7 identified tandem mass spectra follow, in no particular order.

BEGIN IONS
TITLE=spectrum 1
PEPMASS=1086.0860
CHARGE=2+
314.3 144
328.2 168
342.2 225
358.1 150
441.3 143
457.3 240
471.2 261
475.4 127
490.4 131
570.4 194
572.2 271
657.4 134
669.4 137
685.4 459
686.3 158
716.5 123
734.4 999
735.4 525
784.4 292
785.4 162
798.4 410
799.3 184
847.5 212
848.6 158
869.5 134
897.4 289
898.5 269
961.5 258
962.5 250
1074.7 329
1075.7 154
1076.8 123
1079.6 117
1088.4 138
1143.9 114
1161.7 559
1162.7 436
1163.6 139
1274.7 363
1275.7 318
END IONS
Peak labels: 490.4 (y4) | 734.4 (y6) | 847.5 (y7) | 961.5 (y8) | 1074.7 (y9) | 1161.7 (y10) | 1274.7 (y11) | 342.2 (b2) | 471.2 (b3) | 570.4 (b4) | 685.4 (b5) | 798.4 (b6) | 897.4 (b7) | 1079.6 (b9-H2O) | 314.3 (a2) | 657.4 (a5) | 869.5 (a7) | 686.3 (b5 isotope) | 735.4 (y6 isotope) | 799.3 (b6 isotope) | 1075.7 (y9 isotope) | 1162.7 (y10 isotope) | 1275.7 (y11 isotope)
Call: IC[+125.0477]EVDLVISLNIPFETLK
Confidence: 90%
Neutral mass: 2170.157 Da

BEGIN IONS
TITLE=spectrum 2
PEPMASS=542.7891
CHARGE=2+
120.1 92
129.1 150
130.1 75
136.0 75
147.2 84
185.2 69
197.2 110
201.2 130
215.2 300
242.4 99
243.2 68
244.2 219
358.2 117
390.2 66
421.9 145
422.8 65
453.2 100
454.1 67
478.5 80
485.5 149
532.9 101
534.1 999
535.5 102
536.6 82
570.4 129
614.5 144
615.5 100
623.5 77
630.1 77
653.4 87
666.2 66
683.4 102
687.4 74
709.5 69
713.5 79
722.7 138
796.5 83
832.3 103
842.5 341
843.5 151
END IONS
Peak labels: 147.2 (y1) | 244.2 (y2) | 485.5 (y4) | 614.5 (y5) | 842.5 (y6) | 421.9 (y6++) | 478.5 (y7++) | 713.5 (b5) | 129.1 (y1-H2O) | 453.2 (b3-H2O) | 215.2 (a2) | 534.1 (precursor-H2O++) | 843.5 (y6 isotope)
Call: ELC[+125.0477]ELKPK
Confidence: 90%
Neutral mass: 1083.564 Da

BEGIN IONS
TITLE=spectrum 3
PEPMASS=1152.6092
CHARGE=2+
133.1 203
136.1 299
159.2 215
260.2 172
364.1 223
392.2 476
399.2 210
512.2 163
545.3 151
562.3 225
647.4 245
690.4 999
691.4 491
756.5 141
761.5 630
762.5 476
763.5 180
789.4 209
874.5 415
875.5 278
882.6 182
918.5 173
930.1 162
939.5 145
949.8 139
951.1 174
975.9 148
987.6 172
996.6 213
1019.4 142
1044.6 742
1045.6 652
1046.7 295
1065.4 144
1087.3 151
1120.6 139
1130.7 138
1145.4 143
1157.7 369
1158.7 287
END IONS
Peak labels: 260.2 (y2) | 690.4 (y5) | 761.5 (y6) | 874.5 (y7) | 987.6 (y8) | 1044.6 (y9) | 1157.7 (y10) | 392.2 (b2) | 562.3 (b4) | 789.4 (b6) | 918.5 (b7) | 1019.4 (b8) | 364.1 (a2) | 647.4 (a5) | 159.2 (imm(W)) | 691.4 (y5 isotope) | 875.5 (y7 isotope) | 1158.7 (y10 isotope)
Call: YC[+125.0477]IGLNETQLGIIAPFWLK
Confidence: 90%
Neutral mass: 2303.204 Da

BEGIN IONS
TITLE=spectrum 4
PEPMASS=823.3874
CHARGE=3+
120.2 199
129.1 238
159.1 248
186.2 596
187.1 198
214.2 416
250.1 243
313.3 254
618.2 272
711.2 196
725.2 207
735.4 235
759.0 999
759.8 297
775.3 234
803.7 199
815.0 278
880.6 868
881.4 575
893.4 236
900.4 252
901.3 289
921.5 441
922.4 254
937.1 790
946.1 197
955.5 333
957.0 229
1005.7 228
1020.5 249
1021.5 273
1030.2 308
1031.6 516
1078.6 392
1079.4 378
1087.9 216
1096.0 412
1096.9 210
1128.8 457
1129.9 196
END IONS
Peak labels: 735.4 (y5) | 921.5 (y7) | 1020.5 (y8) | 803.7 (y13++) | 955.5 (y16++) | 1078.6 (y18++) | 214.2 (b2) | 313.3 (b3) | 725.2 (b13++) | 186.2 (a2) | 120.2 (imm(F)) | 922.4 (y7 isotope)
Call: NVVFVDMGHSAYQVSVC[+125.0477]AFNR
Confidence: 90%
Neutral mass: 2467.140 Da

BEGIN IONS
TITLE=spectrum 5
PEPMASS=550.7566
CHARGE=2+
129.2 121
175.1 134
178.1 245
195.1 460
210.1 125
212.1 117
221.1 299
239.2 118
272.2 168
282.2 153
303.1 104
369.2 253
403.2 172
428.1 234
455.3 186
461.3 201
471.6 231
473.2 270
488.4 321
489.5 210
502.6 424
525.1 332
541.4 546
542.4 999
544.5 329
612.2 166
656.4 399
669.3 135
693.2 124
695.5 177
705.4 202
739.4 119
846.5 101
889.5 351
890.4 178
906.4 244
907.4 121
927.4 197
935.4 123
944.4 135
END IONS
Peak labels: 175.1 (y1) | 272.2 (y2) | 428.1 (y3) | 906.4 (y6) | 195.1 (b2) | 282.2 (b3) | 541.4 (precursor-H2O++) | 907.4 (y6 isotope)
Call: GHSC[+125.0477]YRPR
Confidence: 90%
Neutral mass: 1099.499 Da

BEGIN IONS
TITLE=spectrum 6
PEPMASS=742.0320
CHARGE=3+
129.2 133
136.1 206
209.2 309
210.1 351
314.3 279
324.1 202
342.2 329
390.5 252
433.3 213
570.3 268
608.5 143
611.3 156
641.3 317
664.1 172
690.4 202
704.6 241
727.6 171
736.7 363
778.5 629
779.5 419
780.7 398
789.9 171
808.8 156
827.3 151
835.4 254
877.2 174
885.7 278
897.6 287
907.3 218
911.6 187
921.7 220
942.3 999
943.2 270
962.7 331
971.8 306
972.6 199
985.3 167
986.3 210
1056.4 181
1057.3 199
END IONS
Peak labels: 433.3 (y4) | 570.3 (y5) | 641.3 (y6) | 778.5 (y14++) | 885.7 (y16++) | 942.3 (y17++) | 1056.4 (y18++) | 704.6 (y18+++) | 342.2 (b2) | 129.2 (y1-H2O) | 324.1 (b2-H2O) | 314.3 (a2 or y3-H2O) | 136.1 (imm(Y))
Call: LC[+125.0477]LTLHNNEGSYLAHTQGK
Confidence: 90%
Neutral mass: 2223.074 Da

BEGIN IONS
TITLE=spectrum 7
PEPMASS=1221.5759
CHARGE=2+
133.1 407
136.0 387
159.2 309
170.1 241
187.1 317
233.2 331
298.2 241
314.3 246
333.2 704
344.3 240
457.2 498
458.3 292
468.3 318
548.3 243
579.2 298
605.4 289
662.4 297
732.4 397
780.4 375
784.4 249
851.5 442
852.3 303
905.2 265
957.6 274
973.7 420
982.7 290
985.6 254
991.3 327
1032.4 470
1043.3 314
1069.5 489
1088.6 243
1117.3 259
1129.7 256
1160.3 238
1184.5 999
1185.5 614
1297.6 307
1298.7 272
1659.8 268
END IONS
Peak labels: 333.2 (y3) | 579.2 (y5) | 780.4 (y7) | 851.5 (y8) | 982.7 (y9) | 1069.5 (y10) | 1184.5 (y11) | 1297.6 (y12) | 457.2 (b3) | 1032.4 (b9) | 314.3 (a2) | 1185.5 (y11 isotope) | 1298.7 (y12 isotope)
Call: LC[+125.0477]DFGVSGQLIDSMANSFVGTR
Confidence: 90%
Neutral mass: 2441.137 Da

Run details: The sample analysed here came from Homo sapiens. Cleaved with trypsin. Fragment masses are of low resolution, good to about 0.5 m/z.